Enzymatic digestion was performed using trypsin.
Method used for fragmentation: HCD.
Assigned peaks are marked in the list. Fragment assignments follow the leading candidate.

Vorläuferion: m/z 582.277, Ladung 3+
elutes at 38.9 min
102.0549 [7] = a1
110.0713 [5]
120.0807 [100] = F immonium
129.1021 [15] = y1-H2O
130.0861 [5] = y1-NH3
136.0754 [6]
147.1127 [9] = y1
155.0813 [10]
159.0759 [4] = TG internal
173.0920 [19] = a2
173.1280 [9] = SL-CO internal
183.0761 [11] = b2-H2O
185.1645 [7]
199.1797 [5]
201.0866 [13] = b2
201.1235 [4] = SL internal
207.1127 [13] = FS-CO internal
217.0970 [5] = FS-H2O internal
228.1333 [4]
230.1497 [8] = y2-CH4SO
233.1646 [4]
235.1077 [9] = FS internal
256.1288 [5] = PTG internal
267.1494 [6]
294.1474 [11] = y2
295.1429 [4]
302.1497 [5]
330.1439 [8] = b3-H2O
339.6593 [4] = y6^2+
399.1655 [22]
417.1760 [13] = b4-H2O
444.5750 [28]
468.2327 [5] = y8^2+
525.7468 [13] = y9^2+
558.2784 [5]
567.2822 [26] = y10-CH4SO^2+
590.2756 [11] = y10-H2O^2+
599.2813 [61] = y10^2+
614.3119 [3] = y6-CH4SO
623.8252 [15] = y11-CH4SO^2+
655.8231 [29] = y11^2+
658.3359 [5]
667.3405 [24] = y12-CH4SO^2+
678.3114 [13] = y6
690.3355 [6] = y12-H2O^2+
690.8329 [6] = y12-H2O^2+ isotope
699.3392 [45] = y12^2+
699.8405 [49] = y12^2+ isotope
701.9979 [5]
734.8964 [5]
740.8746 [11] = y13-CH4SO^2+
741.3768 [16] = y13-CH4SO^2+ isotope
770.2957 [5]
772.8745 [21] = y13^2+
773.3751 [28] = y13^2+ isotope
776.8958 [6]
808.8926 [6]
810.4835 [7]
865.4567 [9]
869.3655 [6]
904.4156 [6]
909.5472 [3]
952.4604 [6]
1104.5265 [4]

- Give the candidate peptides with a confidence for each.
  #1 EAFSLFDRTPTGEM(+15.99)K - 0.99

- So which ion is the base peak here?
  Identity of m/z 120.0807: F immonium - the immonium ion of phenylalanine.

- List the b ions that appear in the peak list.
  b2.

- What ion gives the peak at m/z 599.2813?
  Ion: y10^2+. m/z: 599.2813. Corresponds to the last 10 residues (FDRTPTGEMK), charge 2+.